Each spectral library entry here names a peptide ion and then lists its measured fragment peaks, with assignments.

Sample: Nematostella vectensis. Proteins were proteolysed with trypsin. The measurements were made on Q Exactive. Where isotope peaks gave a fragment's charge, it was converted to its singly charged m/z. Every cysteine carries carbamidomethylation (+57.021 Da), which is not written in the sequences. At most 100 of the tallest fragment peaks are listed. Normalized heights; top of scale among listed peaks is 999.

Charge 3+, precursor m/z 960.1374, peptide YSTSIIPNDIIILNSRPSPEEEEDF
(199.18 54)
(201.12 85)
(213.09 127)
(227.07 57)
(227.10 70)
(227.18 92)
(235.11 160)
(241.08 102)
(245.08 111)
(246.08 100)
(259.09 93)
(263.10 110) <y(2)-H2O+>
(281.11 523) <y(2)+>
(284.16 120)
(285.16 217)
(296.20 57) <internal SII-H2O>
(314.21 55) <internal SII>
(327.13 327) <internal PND>
(334.14 126) <b(3)-H2O+>
(346.18 71)
(353.18 77)
(356.11 55)
(356.14 96) <internal PEE>
(371.19 177)
(389.15 133)
(389.20 82) <internal STSI>
(403.16 146)
(406.16 94)
(412.22 106)
(421.17 242) <b(4)-H2O+>
(439.18 81) <b(4)+>
(440.21 451) <internal IPND>
(484.28 57)
(498.23 142)
(502.29 97)
(506.26 103)
(516.24 391)
(524.27 178) <a(5)+>
(534.26 495) <b(5)-H2O+>
(552.27 236) <b(5)+>
(553.30 368) <internal PNDII>
(590.25 100)
(622.25 92)
(629.33 247)
(647.34 392) <b(6)-H2O+>
(665.35 129) <b(6)+>
(666.38 311) <internal PNDIII>
(714.36 268)
(728.39 52)
(729.26 225) <internal PEEEED>
(779.46 53)
(813.43 390)
(833.34 157)
(859.38 52)
(894.33 225) <y(7)+>
(913.34 124)
(951.47 103)
(991.48 134) <b(9)+>
(999.52 55)
(1008.50 189)
(1008.95 110)
(1009.48 228)
(1010.50 110)
(1025.51 188)
(1070.55 999)
(1078.41 276) <y(9)+>
(1086.55 84) <b(10)-H2O+>
(1104.55 187) <b(10)+>
(1136.64 731)
(1170.58 96)
(1183.64 207)
(1203.02 144)
(1210.59 227)
(1234.52 134) <y(10)+>
(1270.50 176)
(1271.53 98)
(1283.67 84)
(1320.72 173)
(1321.52 87)
(1323.68 87)
(1330.71 151) <b(12)+>
(1383.60 117)
(1435.60 220) <y(12)+>
(1436.62 141)
(1496.68 172)
(1515.68 500)
(1546.82 99)
(1547.83 118)
(1548.70 117) <y(13)+>
(1549.68 118)
(1661.77 190) <y(14)+>
(1675.87 236)
(1804.91 277)
(1806.90 92)
(1903.81 342)
(1933.95 171)
(1934.92 203)
(2048.97 269)
(2517.14 164)
(2553.35 475)
Estimated probability: 0.99

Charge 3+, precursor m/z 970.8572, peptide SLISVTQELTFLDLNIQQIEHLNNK
(201.12 746) <b(2)+>
(230.11 127) <internal TQ>
(258.11 52) <internal QE>
(261.16 89) <y(2)+>
(269.19 65)
(270.14 64) <internal SVT-H2O>
(282.18 91)
(288.16 58) <internal SVT>
(296.20 48) <b(3)-H2O+>
(314.21 213) <b(3)+>
(351.20 123)
(357.17 49)
(359.16 164) <internal TQE>
(365.22 47)
(369.21 191)
(371.19 60) <internal QEL>
(375.20 161) <y(3)+>
(376.19 47) <internal FLD>
(383.23 407) <b(4)-H2O+>
(401.24 161) <b(4)+>
(437.20 37)
(452.25 43)
(455.22 41)
(458.22 43) <internal VTQE>
(464.29 69)
(470.26 50)
(472.24 125) <internal TQEL>
(477.23 58) <internal TFLD>
(482.30 169) <b(5)-H2O+>
(488.28 139) <y(4)+>
(527.24 77)
(545.26 67)
(555.28 55)
(573.29 53)
(577.28 50)
(590.32 53)
(625.34 299) <y(5)+>
(640.33 47)
(658.34 57)
(702.35 57)
(720.36 49)
(724.35 73)
(741.38 50)
(754.38 286) <y(6)+>
(759.39 47)
(781.37 251)
(817.45 41)
(833.44 40)
(840.44 41) <b(8)-H2O+>
(858.46 40) <b(8)+>
(867.47 175) <y(7)+>
(870.43 38)
(888.44 56)
(894.46 73)
(948.47 44)
(962.01 36) <y(16)-NH3++>
(978.49 78) <y(8)-NH3+>
(995.52 234) <y(8)+>
(1001.54 37)
(1089.55 68)
(1106.56 197) <y(9)-NH3+>
(1110.53 106)
(1123.58 317) <y(9)+>
(1181.57 107)
(1207.61 53)
(1219.64 37)
(1236.67 175) <y(10)+>
(1252.61 85)
(1256.65 42)
(1291.17 62)
(1299.19 223) <y(22)++>
(1317.69 38)
(1333.69 67) <y(11)-NH3+>
(1350.71 401) <y(11)+>
(1446.76 46) <y(12)-NH3+>
(1463.80 447) <y(12)+>
(1561.80 113) <y(13)-NH3+>
(1578.82 614) <y(13)+>
(1674.88 62) <b(15)+>
(1691.90 499) <y(14)+>
(1821.96 60) <y(15)-NH3+>
(1838.97 515) <y(15)+>
(1923.99 73)
(1940.02 683) <y(16)+>
(2036.09 66) <y(17)-NH3+>
(2053.11 397) <y(17)+>
(2053.13 68)
(2164.14 145) <y(18)-H2O+>
(2182.15 411) <y(18)+>
(2275.17 87)
(2293.19 305) <y(19)-NH3+>
(2310.21 206) <y(19)+>
(2376.23 46)
(2393.23 153) <y(20)-H2O+>
(2411.26 999) <y(20)+>
(2492.32 79) <y(21)-H2O+>
(2509.33 191)
(2578.35 142)
(2598.33 209)
(2710.44 143) <y(23)+>
Estimated probability: 0.99

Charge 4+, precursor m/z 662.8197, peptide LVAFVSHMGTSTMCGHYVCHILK
(183.15 40)
(185.16 647) <a(2)+>
(191.12 85)
(199.18 71)
(200.14 136)
(201.09 51)
(213.16 240) <b(2)+>
(216.10 37)
(219.11 135)
(223.11 48)
(225.10 64)
(226.08 37)
(227.18 41)
(228.13 33)
(230.08 52)
(240.10 74)
(243.11 42)
(244.09 48)
(248.07 40)
(260.20 121) <y(2)+>
(284.20 35) <b(3)+>
(301.11 45)
(318.18 42) <internal VAF>
(347.23 43)
(405.21 42) <internal AFVS>
(443.25 50)
(495.27 59)
(524.27 52) <internal CHIL>
(530.28 31)
(532.33 157)
(542.27 36)
(551.33 141)
(583.24 39)
(607.39 117)
(642.33 43)
(670.37 53) <y(5)+>
(673.31 103)
(692.35 195)
(706.98 76) <y(18)+++>
(721.36 69)
(721.86 76)
(731.38 55)
(738.81 35)
(769.44 58) <y(6)+>
(771.41 34)
(788.43 101)
(789.03 56) <y(20)+++>
(792.46 71)
(807.03 38)
(807.40 65)
(822.41 40)
(823.55 37)
(844.96 56)
(854.39 34)
(861.42 67)
(866.47 36)
(872.44 35)
(883.89 54)
(885.50 142)
(902.49 259)
(905.45 36)
(932.51 77) <y(7)+>
(940.46 52)
(941.46 56)
(948.93 63)
(949.42 46)
(963.90 55)
(968.48 64)
(986.55 84)
(1016.47 63) <y(17)++>
(1080.55 68)
(1097.52 112)
(1099.62 42)
(1126.57 47) <y(9)+>
(1262.69 34)
(1280.66 57)
(1289.59 116)
(1307.61 106)
(1370.69 110)
(1504.61 53)
(1512.77 188)
(1628.81 170)
(1700.81 57)
(1741.88 89)
(1757.84 491)
(1763.80 326) <y(15)+>
(1767.76 35)
(1787.86 103)
(1879.91 95)
(1894.84 278) <y(16)+>
(1927.77 102)
(2031.90 227) <y(17)+>
(2033.89 61)
(2035.85 73)
(2063.84 179)
(2118.92 296) <y(18)+>
(2217.99 249) <y(19)+>
(2366.05 129)
(2436.10 999) <y(21)+>
(2536.17 122)
Estimated probability: 0.99